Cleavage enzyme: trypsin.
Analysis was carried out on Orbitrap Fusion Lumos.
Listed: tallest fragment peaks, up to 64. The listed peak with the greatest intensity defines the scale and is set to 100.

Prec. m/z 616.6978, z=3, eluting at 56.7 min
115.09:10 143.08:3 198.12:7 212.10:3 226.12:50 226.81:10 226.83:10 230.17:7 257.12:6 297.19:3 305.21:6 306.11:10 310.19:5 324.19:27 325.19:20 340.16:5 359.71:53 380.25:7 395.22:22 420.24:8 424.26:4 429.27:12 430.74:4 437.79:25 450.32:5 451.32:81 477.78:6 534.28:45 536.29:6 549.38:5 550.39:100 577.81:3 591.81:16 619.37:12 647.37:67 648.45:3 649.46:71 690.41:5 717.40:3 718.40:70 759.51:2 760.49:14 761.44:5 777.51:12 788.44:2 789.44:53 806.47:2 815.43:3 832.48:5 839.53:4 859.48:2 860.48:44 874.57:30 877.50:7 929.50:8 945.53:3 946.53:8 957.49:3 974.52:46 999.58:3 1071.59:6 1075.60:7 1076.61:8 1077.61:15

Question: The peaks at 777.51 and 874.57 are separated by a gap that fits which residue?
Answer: The distance between the peaks is 97.06, which fits the residue mass of proline (P), 97.05.

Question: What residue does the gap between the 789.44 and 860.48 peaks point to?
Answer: The gap is 71.04, which matches alanine (A), residue mass 71.04.

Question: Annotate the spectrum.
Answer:
| m/z | ion |
|---|---|
| 550.39 | y(2) |
| 451.32 | y(1) |
| 649.46 | y(3) |
| 718.40 | b(4) |
| 647.37 | b(3) |
| 789.44 | b(5) |
| 226.12 | int. PQ |
| 974.52 | b(7) |
| 534.28 | b(2) |
| 860.48 | b(6) |
| 874.57 | y(5) |
| 437.79 | y(5)^2 |
| 325.19 | int. PQV |
| 760.49 | y(4)-17 |
| 619.37 | a(3) |
| 429.27 | y(5)-17^2 |
| 777.51 | y(4) |
| 115.09 | int. AA-28 |
| 946.53 | a(7) |
| 420.24 | b(1) |
| 198.12 | int. PQ-28 |
| 305.21 | tag ion |
| 257.12 | int. AAN |
| 690.41 | a(4) |
| 340.16 | int. NPQ |
| 832.48 | a(6) |
| 424.26 | int. PQVV |
| 143.08 | int. AA |
| 212.10 | int. NP |
| 957.49 | b(7)-17 |
| 759.51 | y(4)-18 |

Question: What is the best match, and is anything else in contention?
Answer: [TMTpro]-DNLAAANPQVVK[TMTpro]
Est. probability: 99%